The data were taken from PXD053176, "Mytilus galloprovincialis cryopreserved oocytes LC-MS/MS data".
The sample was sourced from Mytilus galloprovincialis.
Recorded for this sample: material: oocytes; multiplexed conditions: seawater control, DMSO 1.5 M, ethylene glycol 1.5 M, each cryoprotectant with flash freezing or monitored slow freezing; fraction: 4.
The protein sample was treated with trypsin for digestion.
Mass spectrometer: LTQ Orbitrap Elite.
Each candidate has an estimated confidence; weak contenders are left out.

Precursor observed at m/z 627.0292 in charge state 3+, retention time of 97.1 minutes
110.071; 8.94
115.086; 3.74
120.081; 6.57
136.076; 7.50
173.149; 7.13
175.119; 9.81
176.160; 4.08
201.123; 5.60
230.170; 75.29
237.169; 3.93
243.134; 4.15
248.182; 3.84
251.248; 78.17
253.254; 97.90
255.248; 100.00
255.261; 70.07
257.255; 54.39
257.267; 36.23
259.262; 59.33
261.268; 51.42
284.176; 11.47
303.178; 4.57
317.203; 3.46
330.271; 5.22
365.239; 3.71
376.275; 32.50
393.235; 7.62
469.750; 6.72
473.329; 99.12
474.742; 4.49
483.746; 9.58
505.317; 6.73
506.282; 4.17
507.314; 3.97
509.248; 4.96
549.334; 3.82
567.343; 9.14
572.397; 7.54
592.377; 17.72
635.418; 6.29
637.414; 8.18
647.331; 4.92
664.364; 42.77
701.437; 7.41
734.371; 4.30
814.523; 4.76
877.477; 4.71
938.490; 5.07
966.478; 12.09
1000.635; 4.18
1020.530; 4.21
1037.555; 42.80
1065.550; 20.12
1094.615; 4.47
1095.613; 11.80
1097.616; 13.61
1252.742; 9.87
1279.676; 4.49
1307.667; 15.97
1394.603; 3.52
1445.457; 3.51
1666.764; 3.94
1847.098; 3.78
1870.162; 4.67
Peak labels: y1 +K[TMT6plex] at 376.275, y2 +P at 473.329, y2^2+ at 237.169, y3 +V at 572.397, y4 +E at 701.437, y5 +I at 814.523, y7 +SV at 1000.635, b1 +[TMT6plex]-Y at 393.235, b2 +R at 549.334, b3 +N[Deamidated] at 664.364, b6 +SQS at 966.478, b6^2+ at 483.746, b7 +V at 1065.550, b9 +IE at 1307.667, b3-NH3 at 647.331, b4-NH3 at 734.371, b6-H2O^2+ at 474.742, a1 at 365.239, a6 at 938.490, a7 at 1037.555, a9 at 1279.676, immonium Y at 136.076, intact tag at 230.170
Suggested sequence: [TMT6plex]-YRN[Deamidated]SQSVIEVPK[TMT6plex] (firm)
PTMs: a TMT 6/10/11-plex tag on the N-terminus, deamidation on N3 and a TMT 6/10/11-plex tag on K12; Elemental formula: C78[13C]8H141N19[15N]2O25; Calculated monoisotopic mass: 1878.0617 Da; Taxon: Mytilus galloprovincialis; Neutral mass: 1878.066 Da; Residues whose order the peaks leave open: S4-Q5